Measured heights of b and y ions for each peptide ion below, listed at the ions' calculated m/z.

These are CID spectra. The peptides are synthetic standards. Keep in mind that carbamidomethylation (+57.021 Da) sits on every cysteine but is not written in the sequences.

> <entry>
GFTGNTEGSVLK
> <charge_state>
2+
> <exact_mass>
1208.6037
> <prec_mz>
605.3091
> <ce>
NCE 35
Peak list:
205.097 [5] "b2" / 260.197 [9] "y2" / 306.145 [14] "b3" / 503.319 [100] "y5" / 632.361 [18] "y6" / 733.409 [18] "y7" / 847.452 [14] "y8" / 904.473 [41] "y9" / 1005.521 [27] "y10" / 1063.505 [14] "b11"

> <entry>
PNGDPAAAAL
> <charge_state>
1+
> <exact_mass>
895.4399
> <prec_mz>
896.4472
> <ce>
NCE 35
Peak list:
384.151 [34] "b4" / 513.303 [59] "y6" / 552.241 [11] "b6" / 623.278 [33] "b7" / 685.352 [2] "y8" / 694.315 [79] "b8" / 765.353 [100] "b9" / 799.394 [2] "y9"

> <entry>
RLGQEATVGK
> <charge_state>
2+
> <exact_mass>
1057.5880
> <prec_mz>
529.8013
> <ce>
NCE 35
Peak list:
204.134 [51] "y2" / 270.192 [3] "b2" / 303.203 [25] "y3" / 327.214 [1] "b3" / 328.180 [2] "b6(2+)" / 378.704 [9] "b7(2+)" / 404.250 [13] "y4" / 428.238 [2] "b8(2+)" / 455.272 [8] "b4" / 456.749 [3] "b9(2+)"
475.287 [23] "y5" / 584.315 [36] "b5" / 604.330 [3] "y6" / 655.352 [24] "b6" / 756.400 [54] "b7" / 789.410 [5] "y8" / 855.468 [100] "b8" / 902.494 [6] "y9" / 912.490 [47] "b9"

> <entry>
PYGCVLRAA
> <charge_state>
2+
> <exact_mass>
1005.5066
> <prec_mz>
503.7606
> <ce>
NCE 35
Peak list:
261.123 [22] "b2" / 317.193 [14] "y3" / 318.145 [10] "b3" / 345.192 [1] "y6(2+)" / 423.718 [28] "b7(2+)" / 430.277 [20] "y4" / 455.234 [6] "y8(2+)" / 459.237 [24] "b8(2+)" / 478.175 [8] "b4" / 529.346 [13] "y5"
577.244 [7] "b5" / 689.376 [12] "y6" / 690.328 [10] "b6" / 746.398 [100] "y7" / 846.429 [2] "b7" / 909.461 [19] "y8"

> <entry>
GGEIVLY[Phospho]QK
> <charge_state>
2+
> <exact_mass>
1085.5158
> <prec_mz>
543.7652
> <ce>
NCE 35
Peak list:
244.093 [19] "b3" / 275.171 [6] "y2" / 316.146 [2] "y4(2+)" / 357.177 [37] "b4" / 422.222 [2] "y6(2+)" / 456.245 [53] "b5" / 486.744 [5] "y7(2+)" / 515.254 [2] "y8(2+)" / 518.201 [79] "y3" / 569.329 [52] "b6"
631.285 [89] "y4" / 730.354 [100] "y5" / 812.359 [12] "b7" / 843.438 [19] "y6" / 940.418 [6] "b8"

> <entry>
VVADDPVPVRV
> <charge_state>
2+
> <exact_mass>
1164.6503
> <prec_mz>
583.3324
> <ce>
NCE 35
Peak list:
199.144 [4] "b2" / 270.181 [2] "b3" / 274.187 [4] "y2" / 285.192 [2] "y5(2+)" / 373.256 [2] "y3" / 385.208 [6] "b4" / 391.232 [1] "y7(2+)" / 448.745 [4] "y8(2+)" / 470.309 [35] "y4" / 484.264 [16] "y9(2+)"
500.235 [17] "b5" / 524.793 [100] "b10(2+)" / 533.798 [27] "y10(2+)" / 569.377 [12] "y5" / 666.430 [19] "y6" / 696.356 [20] "b7" / 781.457 [6] "y7" / 793.409 [2] "b8" / 892.477 [5] "b9" / 896.484 [6] "y8"
967.521 [18] "y9" / 1048.579 [3] "b10"

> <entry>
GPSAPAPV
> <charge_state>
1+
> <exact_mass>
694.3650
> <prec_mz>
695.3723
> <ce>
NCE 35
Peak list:
215.139 [45] "y2" / 286.176 [3] "y3" / 313.151 [3] "b4" / 383.229 [100] "y4" / 410.203 [5] "b5" / 454.266 [19] "y5" / 481.241 [71] "b6" / 541.298 [5] "y6" / 578.293 [16] "b7"

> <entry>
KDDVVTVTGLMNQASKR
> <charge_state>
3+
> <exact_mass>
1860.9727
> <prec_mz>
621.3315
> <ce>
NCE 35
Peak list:
244.129 [2] "b2" / 352.196 [2] "y6(2+)" / 359.156 [3] "b3" / 390.246 [3] "y3" / 417.716 [4] "y7(2+)" / 458.225 [2] "b4" / 461.283 [6] "y4" / 474.258 [2] "y8(2+)" / 502.769 [5] "y9(2+)" / 553.293 [5] "y10(2+)"
557.293 [4] "b5" / 589.342 [5] "y5" / 602.827 [8] "y11(2+)" / 653.351 [10] "y12(2+)" / 658.341 [3] "b6" / 701.356 [1] "b13(2+)" / 702.885 [14] "y13(2+)" / 703.385 [36] "y6" / 752.419 [18] "y14(2+)" / 757.409 [4] "b7"
809.933 [33] "y15(2+)" / 834.425 [10] "y7" / 858.457 [6] "b8" / 867.446 [100] "y16(2+)" / 915.478 [5] "b9" / 947.509 [2] "y8" / 1004.531 [4] "y9" / 1028.562 [4] "b10" / 1105.578 [5] "y10"

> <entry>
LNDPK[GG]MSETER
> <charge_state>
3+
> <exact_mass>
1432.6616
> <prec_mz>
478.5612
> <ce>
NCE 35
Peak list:
175.119 [2] "y1" / 203.108 [1] "y3(2+)" / 228.134 [19] "b2" / 304.162 [5] "y2" / 311.146 [12] "y5(2+)" / 341.680 [17] "b5(2+)" / 343.161 [37] "b3" / 376.666 [26] "y6(2+)" / 405.209 [28] "y3" / 407.200 [16] "b6(2+)"
440.214 [14] "b4" / 450.716 [7] "b7(2+)" / 497.735 [7] "y7(2+)" / 515.237 [11] "b8(2+)" / 534.252 [23] "y4" / 546.261 [100] "y8(2+)" / 565.761 [2] "b9(2+)" / 603.775 [70] "y9(2+)" / 621.284 [50] "y5" / 630.282 [3] "b10(2+)"
660.796 [36] "y10(2+)" / 682.352 [15] "b5" / 752.324 [18] "y6" / 813.392 [8] "b6"

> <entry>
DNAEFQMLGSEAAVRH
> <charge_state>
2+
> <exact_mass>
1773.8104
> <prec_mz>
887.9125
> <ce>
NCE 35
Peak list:
301.114 [2] "b3" / 312.178 [13] "y2" / 411.246 [7] "y3" / 430.157 [6] "b4" / 482.283 [12] "y4" / 553.320 [16] "y5" / 577.225 [5] "b5" / 599.803 [1] "y11(2+)" / 673.338 [19] "y12(2+)" / 682.363 [13] "y6"
705.284 [5] "b6" / 737.859 [12] "y13(2+)" / 769.395 [20] "y7" / 773.378 [15] "y14(2+)" / 810.378 [3] "b15(2+)" / 826.417 [100] "y8" / 830.399 [40] "y15(2+)" / 836.324 [12] "b7" / 939.501 [49] "y9" / 949.408 [12] "b8"
1006.430 [4] "b9" / 1070.541 [42] "y10" / 1093.462 [2] "b10" / 1198.600 [29] "y11" / 1222.505 [2] "b11" / 1293.542 [4] "b12" / 1345.668 [19] "y12" / 1364.579 [4] "b13" / 1463.647 [6] "b14" / 1474.711 [3] "y13"
1619.748 [19] "b15"

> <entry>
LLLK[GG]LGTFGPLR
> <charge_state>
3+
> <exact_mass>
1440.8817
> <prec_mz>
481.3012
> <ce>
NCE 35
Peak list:
175.119 [1] "y1" / 193.132 [1] "y3(2+)" / 221.642 [1] "y4(2+)" / 227.175 [37] "b2" / 288.203 [2] "y2" / 295.176 [8] "y5(2+)" / 340.259 [8] "b3" / 345.700 [3] "y6(2+)" / 374.211 [2] "y7(2+)" / 376.755 [2] "b6(2+)"
385.256 [12] "y3" / 427.279 [4] "b7(2+)" / 430.753 [5] "y8(2+)" / 442.277 [26] "y4" / 500.813 [9] "b8(2+)" / 529.324 [4] "b9(2+)" / 551.822 [11] "y9(2+)" / 582.397 [5] "b4" / 589.346 [11] "y5" / 608.364 [100] "y10(2+)"
664.906 [5] "y11(2+)" / 690.393 [2] "y6" / 695.481 [5] "b5" / 747.415 [1] "y7" / 752.503 [3] "b6" / 853.551 [2] "b7"

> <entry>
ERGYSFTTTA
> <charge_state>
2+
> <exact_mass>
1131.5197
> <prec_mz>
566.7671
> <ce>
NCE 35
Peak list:
191.103 [23] "y2" / 286.151 [4] "b2" / 292.150 [18] "y3" / 343.172 [4] "b3" / 370.672 [4] "b6(2+)" / 393.198 [12] "y4" / 421.196 [5] "b7(2+)" / 471.719 [12] "b8(2+)" / 502.246 [12] "y9(2+)" / 506.236 [20] "b4"
522.243 [95] "b9(2+)" / 540.266 [100] "y5" / 593.268 [12] "b5" / 627.298 [11] "y6" / 740.336 [36] "b6" / 790.362 [2] "y7" / 841.384 [48] "b7" / 847.383 [4] "y8" / 942.432 [88] "b8" / 1003.484 [2] "y9"
1043.479 [4] "b9"

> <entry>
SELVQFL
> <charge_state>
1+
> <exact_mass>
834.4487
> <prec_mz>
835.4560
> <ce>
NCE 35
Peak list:
330.166 [11] "b3" / 407.229 [18] "y3" / 429.234 [13] "b4" / 506.297 [6] "y4" / 557.293 [24] "b5" / 619.381 [6] "y5" / 704.361 [100] "b6"

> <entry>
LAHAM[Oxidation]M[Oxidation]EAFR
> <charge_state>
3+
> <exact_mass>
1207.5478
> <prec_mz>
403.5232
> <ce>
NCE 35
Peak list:
175.119 [11] "y1" / 185.128 [11] "b2" / 197.116 [11] "y3(2+)" / 270.634 [11] "b5(2+)" / 322.187 [61] "y2" / 335.155 [29] "y5(2+)" / 344.151 [36] "b6(2+)" / 393.224 [100] "y3" / 444.191 [39] "y7(2+)" / 512.721 [43] "y8(2+)"
517.725 [7] "b9(2+)" / 522.267 [39] "y4" / 540.260 [39] "b5" / 548.239 [100] "y9(2+)" / 669.302 [7] "y5" / 687.295 [7] "b6"